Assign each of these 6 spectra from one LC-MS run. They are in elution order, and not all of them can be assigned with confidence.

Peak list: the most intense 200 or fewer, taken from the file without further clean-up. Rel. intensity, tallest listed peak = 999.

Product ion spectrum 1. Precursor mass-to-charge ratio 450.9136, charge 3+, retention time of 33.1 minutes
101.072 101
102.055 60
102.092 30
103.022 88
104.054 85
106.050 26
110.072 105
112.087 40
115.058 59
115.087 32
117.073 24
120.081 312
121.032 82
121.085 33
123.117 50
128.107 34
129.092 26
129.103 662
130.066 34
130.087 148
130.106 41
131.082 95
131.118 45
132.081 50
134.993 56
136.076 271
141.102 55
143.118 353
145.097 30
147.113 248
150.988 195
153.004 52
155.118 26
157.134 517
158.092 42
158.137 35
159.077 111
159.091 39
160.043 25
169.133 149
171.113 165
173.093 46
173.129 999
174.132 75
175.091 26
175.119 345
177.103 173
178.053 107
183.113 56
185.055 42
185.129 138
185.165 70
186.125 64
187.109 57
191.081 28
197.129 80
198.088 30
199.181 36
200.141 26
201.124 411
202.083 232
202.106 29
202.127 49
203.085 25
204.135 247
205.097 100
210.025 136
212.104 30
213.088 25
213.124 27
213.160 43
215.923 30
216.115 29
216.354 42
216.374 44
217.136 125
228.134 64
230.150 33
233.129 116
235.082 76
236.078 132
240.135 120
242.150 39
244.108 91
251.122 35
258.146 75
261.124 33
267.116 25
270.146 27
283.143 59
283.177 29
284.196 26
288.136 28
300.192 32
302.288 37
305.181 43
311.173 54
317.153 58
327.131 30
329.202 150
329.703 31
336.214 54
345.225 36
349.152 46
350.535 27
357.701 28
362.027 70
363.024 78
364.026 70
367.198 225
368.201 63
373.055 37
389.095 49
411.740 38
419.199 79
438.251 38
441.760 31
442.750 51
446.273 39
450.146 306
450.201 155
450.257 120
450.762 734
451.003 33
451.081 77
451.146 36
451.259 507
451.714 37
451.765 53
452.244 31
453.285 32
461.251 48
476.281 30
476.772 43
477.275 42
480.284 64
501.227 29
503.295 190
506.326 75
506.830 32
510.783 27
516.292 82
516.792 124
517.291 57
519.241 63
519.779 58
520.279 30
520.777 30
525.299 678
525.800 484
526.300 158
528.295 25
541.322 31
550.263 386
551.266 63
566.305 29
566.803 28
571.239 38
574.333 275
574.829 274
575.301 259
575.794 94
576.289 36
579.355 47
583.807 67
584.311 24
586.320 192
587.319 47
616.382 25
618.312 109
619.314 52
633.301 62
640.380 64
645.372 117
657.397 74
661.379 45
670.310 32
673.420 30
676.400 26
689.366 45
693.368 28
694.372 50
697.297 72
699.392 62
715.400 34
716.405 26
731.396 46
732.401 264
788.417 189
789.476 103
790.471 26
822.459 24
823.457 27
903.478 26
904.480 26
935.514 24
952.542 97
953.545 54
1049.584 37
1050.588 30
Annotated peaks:
y1 +K	147.113
y2 +G	204.135
y3 +Y	367.198
y4 +I	480.284
y5 +V	579.355
y6 +D	694.372
y7++ +K	411.740
y9++ +SE	519.779
y10++ +Q	583.807
b2 +AL	185.129
y1-H2O	129.103
y1-NH3	130.087
y2-H2O	186.125
y2-NH3	187.109
y10-NH3++	575.301
a2	157.134
imm Q	101.072
imm E	102.055
imm Y	136.076
y1-H2O iso1	130.106
a2 iso1	158.137
y3 iso1	368.201
y9++ iso1	520.279
y9++ iso2	520.777
y10++ iso1	584.311
Proposed peptide: ALQSEKDVIYGK (prob. 0.99)
Modifications: none
Error: -0.1 ppm
Probably co-isolated: SIVPYKRPNFK, charge 3, m/z 450.26; its peaks: b2 201.124, b3 300.192, y5 661.379, y6 789.476, y7 952.542, y8 1049.584

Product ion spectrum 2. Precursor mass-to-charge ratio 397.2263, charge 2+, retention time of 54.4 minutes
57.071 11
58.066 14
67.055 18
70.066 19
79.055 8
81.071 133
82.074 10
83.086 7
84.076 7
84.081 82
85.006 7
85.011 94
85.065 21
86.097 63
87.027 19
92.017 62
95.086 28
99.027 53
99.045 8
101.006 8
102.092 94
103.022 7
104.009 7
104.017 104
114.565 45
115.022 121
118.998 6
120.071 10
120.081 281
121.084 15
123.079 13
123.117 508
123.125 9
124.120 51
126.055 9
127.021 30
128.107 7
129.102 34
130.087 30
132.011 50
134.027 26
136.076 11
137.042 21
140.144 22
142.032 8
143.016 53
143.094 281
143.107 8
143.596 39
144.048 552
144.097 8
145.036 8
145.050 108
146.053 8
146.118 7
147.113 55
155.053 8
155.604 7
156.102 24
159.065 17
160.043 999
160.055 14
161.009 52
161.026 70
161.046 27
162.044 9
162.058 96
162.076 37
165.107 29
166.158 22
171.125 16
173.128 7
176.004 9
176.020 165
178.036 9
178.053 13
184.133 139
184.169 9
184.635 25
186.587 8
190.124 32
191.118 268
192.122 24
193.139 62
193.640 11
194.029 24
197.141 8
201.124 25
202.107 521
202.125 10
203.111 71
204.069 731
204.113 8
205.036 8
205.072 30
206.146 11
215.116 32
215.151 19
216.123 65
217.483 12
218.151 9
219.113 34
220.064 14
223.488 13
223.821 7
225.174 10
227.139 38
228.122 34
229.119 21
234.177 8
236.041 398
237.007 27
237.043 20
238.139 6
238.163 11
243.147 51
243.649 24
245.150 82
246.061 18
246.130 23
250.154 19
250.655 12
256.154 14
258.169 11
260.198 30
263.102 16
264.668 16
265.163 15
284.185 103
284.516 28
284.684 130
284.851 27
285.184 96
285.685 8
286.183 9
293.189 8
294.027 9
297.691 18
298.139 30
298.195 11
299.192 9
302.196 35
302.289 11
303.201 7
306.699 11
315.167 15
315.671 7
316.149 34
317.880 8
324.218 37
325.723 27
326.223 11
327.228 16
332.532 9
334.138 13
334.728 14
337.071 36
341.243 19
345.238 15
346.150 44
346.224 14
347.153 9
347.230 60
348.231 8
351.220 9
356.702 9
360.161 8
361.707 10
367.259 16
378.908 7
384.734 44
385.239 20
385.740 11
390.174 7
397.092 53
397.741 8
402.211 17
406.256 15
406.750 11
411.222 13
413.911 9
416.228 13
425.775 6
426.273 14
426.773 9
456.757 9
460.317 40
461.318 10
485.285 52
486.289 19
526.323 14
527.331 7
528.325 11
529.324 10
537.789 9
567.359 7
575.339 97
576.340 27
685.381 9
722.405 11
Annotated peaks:
y1 +K	147.113
y2 +L	260.198
y3 +S	347.230
y4 +I	460.317
y5 +D	575.339
y6 +F	722.405
y6++	361.707
b2 +AF	219.113
b3 +D	334.138
y1-H2O	129.102
y1-NH3	130.087
a2	191.118
imm K-NH3	84.081
imm L/I	86.097
imm F	120.081
imm F iso1	121.084
a2 iso1	192.122
y3 iso1	348.231
y4 iso1	461.318
y5 iso1	576.340
Proposed peptide: AFDISLK (prob. 0.90)
Modifications: none
Error: -0.1 ppm

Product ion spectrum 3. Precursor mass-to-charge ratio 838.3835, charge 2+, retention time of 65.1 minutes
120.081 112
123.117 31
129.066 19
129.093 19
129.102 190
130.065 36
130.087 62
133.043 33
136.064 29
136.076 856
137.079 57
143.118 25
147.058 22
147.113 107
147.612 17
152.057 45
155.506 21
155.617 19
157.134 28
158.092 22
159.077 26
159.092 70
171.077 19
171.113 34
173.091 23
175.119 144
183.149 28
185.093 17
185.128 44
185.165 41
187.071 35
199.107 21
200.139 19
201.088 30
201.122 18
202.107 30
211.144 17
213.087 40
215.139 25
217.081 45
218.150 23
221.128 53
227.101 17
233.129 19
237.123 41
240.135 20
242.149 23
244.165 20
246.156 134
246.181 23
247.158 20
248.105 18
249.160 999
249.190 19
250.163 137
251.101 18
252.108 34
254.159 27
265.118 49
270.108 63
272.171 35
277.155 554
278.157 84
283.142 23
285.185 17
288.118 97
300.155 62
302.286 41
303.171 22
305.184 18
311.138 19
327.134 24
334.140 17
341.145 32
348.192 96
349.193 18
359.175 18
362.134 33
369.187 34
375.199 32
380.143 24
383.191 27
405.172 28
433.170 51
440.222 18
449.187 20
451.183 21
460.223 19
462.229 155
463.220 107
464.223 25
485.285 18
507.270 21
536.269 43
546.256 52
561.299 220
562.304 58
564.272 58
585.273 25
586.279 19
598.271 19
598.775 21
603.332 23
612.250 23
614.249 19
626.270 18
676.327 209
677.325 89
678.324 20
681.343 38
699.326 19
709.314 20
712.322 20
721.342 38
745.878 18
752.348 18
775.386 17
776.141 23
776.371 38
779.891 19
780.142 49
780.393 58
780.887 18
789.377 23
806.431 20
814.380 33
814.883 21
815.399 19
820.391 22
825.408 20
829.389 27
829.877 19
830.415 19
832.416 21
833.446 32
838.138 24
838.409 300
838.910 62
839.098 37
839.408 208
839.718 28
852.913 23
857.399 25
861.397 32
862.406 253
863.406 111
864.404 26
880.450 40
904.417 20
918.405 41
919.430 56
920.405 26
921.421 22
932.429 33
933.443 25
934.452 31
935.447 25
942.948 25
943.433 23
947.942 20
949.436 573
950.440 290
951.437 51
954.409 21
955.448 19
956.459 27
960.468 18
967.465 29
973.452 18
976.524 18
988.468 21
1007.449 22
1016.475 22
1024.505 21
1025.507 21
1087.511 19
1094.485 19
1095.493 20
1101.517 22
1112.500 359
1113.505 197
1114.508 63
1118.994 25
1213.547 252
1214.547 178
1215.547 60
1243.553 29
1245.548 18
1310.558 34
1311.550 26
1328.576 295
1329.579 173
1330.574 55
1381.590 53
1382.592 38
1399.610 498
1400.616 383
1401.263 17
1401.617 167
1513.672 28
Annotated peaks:
y1 +R	175.119
y2 +A	246.156
y3 +E	375.199
y4 +S	462.229
y5 +V	561.299
y6 +D	676.327
y7 +W	862.406
y8 +S	949.436
y9 +Y	1112.500
y10 +T	1213.547
y11 +D	1328.576
y12 +A	1399.610
b2 +YL	277.155
b3 +A	348.192
b4 +D	463.220
b5 +T	564.272
y1-NH3	158.092
y9-H2O	1094.485
y10-H2O++	598.271
y11-H2O	1310.558
y12-H2O	1381.590
b5-H2O	546.256
b6-H2O	709.314
a2	249.160
a5	536.269
p-NH3++	829.877
internal LA-CO	157.134
internal AD-CO	159.077
internal EA-CO	173.091
internal LA	185.128
internal AD	187.071
internal EA	201.088
internal DT	217.081
internal TY-CO	237.123
internal YS	251.101
internal TY	265.118
internal ADT-H2O	270.108
internal ADT	288.118
internal LAD	300.155
internal DTY-H2O	362.134
internal DTY	380.143
internal ADTY	451.183
imm Y	136.076
imm W	159.092
imm Y iso1	137.079
y2 iso1	247.158
a2 iso1	250.163
b2 iso1	278.157
b3 iso1	349.193
b4 iso1	464.223
y5 iso1	562.304
y10-H2O++ iso1	598.775
y6 iso1	677.325
y6 iso2	678.324
y7 iso1	863.406
y7 iso2	864.404
y8 iso1	950.440
y8 iso2	951.437
y9-H2O iso1	1095.493
y9 iso1	1113.505
y9 iso2	1114.508
y10 iso1	1214.547
y10 iso2	1215.547
y11-H2O iso1	1311.550
y11 iso1	1329.579
y11 iso2	1330.574
y12-H2O iso1	1382.592
y12 iso1	1400.616
y12 iso2	1401.617
Proposed peptide: YLADTYSWDVSEAR (prob. 0.99)
Modifications: none
Error: -0.1 ppm

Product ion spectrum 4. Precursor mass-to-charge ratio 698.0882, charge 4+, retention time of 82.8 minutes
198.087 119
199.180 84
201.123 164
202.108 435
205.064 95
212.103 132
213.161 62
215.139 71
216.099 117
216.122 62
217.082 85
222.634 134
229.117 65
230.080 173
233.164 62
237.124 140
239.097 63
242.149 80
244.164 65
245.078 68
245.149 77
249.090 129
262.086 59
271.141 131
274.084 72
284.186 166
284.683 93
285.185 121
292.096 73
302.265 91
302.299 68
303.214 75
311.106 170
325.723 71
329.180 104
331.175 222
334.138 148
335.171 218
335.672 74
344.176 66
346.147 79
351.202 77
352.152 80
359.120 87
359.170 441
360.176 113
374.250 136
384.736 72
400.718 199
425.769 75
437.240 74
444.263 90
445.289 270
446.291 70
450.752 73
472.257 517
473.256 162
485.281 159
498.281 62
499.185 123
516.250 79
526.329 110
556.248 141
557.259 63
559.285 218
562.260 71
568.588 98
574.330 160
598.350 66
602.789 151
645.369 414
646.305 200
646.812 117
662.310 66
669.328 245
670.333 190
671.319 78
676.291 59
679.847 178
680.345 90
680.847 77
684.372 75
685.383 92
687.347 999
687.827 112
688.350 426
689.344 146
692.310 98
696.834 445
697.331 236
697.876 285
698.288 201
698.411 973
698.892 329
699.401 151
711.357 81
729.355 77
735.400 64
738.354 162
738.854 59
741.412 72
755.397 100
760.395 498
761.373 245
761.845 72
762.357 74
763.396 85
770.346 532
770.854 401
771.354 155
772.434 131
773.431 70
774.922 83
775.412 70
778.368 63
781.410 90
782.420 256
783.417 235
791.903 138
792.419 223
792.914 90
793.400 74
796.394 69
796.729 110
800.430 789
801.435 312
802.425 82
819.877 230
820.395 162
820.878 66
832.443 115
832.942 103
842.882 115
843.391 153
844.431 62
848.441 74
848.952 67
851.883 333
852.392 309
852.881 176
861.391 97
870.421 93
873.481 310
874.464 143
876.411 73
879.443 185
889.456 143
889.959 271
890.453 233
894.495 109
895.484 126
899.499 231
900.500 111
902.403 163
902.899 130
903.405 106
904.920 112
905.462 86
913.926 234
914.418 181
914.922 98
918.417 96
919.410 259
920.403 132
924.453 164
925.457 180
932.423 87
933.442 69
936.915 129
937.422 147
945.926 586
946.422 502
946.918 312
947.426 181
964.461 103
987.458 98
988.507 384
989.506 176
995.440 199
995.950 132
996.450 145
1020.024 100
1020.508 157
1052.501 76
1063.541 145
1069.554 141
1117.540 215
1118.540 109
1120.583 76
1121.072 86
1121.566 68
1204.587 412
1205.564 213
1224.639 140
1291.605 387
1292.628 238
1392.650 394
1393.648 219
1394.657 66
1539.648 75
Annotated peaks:
y2 +KR	303.214
y3 +A	374.250
y4 +A	445.289
y5 +E	574.330
y6 +A	645.369
y7 +D	760.395
y8 +L	873.481
y8++	437.240
y9 +D	988.507
y10 +E	1117.540
y11 +S	1204.587
y11++	602.789
y12 +S	1291.605
y12++	646.305
y13 +T	1392.650
y14++ +M(+15.99)	770.346
y15++ +Y	851.883
y16++ +T	902.403
y17++ +S	945.926
y18++ +V	995.440
b3 +PGG	212.103
b4 +F	359.170
b5 +I	472.257
b6 +S	559.285
b7 +Q	687.347
b8 +L	800.430
b9 +V	899.499
y13-H2O++	687.827
y14-CH4SO++	738.354
y14-NH3++	761.845
y15-H2O++	842.882
y17-CH4SO++	913.926
y17-H2O++	936.915
b7-H2O	669.328
b8-H2O	782.420
b11-H2O	1069.554
a4	331.175
a5	444.263
a8	772.434
internal SQ-H2O	198.087
internal IS	201.123
internal LV	213.161
internal SQ	216.099
internal SE	217.082
internal DL	229.117
internal QL	242.149
internal ED	245.078
internal M(+15.99)T	249.090
internal YM(+15.99)	311.106
internal ISQ	329.180
internal STY-H2O	334.138
internal STY	352.152
internal STYM(+15.99)	499.185
b4 iso1	360.176
y4 iso1	446.291
b5 iso1	473.256
y12++ iso1	646.812
b7-H2O iso1	670.333
b7 iso1	688.350
y14-CH4SO++ iso1	738.854
y14++ iso1	770.854
y14++ iso2	771.354
a8 iso1	773.431
b8-H2O iso1	783.417
b8 iso1	801.435
y15++ iso1	852.392
b9 iso1	900.500
y16++ iso1	902.899
y16++ iso2	903.405
y17-H2O++ iso1	937.422
y17++ iso1	946.422
y17++ iso2	946.918
y17++ iso3	947.426
y9 iso1	989.506
y18++ iso1	995.950
y18++ iso2	996.450
y10 iso1	1118.540
y13 iso1	1393.648
y13 iso2	1394.657
Proposed peptide: PGGFISQLVSTYM(+15.99)TSSEDLDAEAAKR (prob. 0.99)
Modifications: oxidation on M13
Error: +0.4 ppm

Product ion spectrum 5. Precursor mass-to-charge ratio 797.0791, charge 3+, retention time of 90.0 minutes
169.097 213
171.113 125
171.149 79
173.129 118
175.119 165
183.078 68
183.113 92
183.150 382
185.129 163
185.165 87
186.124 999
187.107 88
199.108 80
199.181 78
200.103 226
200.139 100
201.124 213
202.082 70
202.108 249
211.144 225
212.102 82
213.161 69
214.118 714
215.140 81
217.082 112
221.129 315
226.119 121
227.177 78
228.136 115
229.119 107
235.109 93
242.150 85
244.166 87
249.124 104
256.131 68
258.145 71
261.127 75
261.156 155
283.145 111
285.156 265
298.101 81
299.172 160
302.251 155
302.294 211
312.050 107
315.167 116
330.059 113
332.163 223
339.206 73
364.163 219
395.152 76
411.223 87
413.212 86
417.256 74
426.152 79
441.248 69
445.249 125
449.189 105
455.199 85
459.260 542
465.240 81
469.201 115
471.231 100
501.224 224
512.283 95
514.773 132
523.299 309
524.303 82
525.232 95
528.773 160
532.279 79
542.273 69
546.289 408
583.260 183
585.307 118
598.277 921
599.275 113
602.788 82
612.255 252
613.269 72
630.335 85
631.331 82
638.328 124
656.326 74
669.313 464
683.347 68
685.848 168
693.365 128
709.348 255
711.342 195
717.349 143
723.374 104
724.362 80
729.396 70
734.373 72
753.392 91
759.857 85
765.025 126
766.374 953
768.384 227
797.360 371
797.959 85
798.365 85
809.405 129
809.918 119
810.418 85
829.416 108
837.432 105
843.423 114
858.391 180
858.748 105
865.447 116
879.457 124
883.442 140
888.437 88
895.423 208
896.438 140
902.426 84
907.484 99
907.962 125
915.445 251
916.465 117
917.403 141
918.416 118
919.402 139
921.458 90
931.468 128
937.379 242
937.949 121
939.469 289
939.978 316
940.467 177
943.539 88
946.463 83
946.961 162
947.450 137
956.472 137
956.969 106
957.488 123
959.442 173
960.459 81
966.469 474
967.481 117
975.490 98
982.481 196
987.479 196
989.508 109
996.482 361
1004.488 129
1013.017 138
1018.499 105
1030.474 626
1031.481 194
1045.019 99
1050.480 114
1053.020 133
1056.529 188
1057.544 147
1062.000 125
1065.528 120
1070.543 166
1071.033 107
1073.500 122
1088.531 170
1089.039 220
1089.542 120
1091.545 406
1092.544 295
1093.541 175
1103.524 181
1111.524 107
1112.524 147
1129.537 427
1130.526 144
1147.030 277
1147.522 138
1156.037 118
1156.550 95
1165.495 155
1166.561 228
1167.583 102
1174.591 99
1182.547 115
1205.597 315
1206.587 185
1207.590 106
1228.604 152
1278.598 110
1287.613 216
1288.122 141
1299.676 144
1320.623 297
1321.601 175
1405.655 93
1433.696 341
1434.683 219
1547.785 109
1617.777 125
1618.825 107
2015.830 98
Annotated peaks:
y4	523.299
y5 +D	638.328
y7 +NL	865.447
y9 +PE	1091.545
y10 +N	1205.597
y11 +D	1320.623
y12 +I	1433.696
y12++	717.349
y14++ +AI	809.405
y16++ +LM(+15.99)	939.469
y18++ +QV	1053.020
b2 +NV	214.118
b3 +A	285.156
b4 +Q	413.212
b5 +V	512.283
b8 +LM(+15.99)A	843.423
y2-NH3	187.107
y6-NH3	734.373
b11-NH3	1167.583
a2	186.124
internal VAQ	299.172
internal LM(+15.99)A	332.163
internal LM(+15.99)AI	445.249
y4 iso1	524.303
y16++ iso1	939.978
y9 iso1	1092.544
y9 iso2	1093.541
Proposed peptide: NVAQVLM(+15.99)AIIDNPENLDYRGK (prob. 0.99)
Modifications: oxidation on M7
Error: +2.0 ppm

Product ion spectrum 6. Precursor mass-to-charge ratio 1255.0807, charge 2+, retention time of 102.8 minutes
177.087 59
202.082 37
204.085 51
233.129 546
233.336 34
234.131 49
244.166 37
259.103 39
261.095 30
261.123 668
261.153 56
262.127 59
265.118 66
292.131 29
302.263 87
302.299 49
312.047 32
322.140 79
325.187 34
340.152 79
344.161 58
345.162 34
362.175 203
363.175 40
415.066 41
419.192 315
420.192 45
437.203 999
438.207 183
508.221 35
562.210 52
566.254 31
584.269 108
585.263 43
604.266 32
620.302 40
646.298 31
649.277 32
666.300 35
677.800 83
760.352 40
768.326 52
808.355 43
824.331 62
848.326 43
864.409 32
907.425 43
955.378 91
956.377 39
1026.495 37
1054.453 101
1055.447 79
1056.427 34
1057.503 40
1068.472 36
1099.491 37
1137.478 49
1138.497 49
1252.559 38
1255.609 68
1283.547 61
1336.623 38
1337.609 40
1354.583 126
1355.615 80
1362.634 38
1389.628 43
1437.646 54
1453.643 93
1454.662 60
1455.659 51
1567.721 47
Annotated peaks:
y2 +TG	177.087
y3 +Y	340.152
y4 +P	437.203
y5 +F	584.269
b8	824.331
b9 +M	955.378
b10 +V	1054.453
b12 +TQ	1283.547
b13 +A	1354.583
b14 +V	1453.643
y3-H2O	322.140
y4-H2O	419.192
y5-H2O	566.254
y13-H2O	1336.623
y13-NH3	1337.609
b6-CH4SO	646.298
b11-H2O	1137.478
internal NS	202.082
internal PY-CO	233.129
internal NSG	259.103
internal PY	261.123
internal YT	265.118
internal PY-CO iso1	234.131
internal PY iso1	262.127
y4-H2O iso1	420.192
y4 iso1	438.207
b9 iso1	956.377
b10 iso1	1055.447
Proposed peptide: LAM(+15.99)C(+57.02)AFGGMVTQAVLTNSGFPYTG (prob. 0.50); else LAMC(+57.02)AFGGM(+15.99)VTQAVLTNSGFPYTG (prob. 0.35)
Too few site-determining ions to place the modification firmly.

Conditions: The biological material was derived from Ectocarpus siliculosus. Sample conditions: strain: Ec32; material: histones from isolated nuclei; extract: acid-extracted histones, SDS-PAGE gel band, protease digest. The proteins underwent trypsin digestion. The instrument was Q Exactive HF-X, and the fragmentation method was HCD.